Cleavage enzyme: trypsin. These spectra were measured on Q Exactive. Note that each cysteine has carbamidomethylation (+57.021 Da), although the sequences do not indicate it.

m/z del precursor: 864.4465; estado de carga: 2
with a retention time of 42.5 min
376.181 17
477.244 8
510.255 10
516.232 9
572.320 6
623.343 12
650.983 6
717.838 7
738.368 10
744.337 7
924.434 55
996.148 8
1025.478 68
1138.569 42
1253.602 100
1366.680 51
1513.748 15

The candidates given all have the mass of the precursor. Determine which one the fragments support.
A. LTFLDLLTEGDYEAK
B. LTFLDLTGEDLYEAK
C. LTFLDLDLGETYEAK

B fits best.

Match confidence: 99%
Fragment matches: 510.26 [y4], 623.34 [y5], 738.37 [y6], 924.43 [y8], 1025.48 [y9], 1138.57 [y10], 1253.60 [y11], 1366.68 [y12], 1513.75 [y13]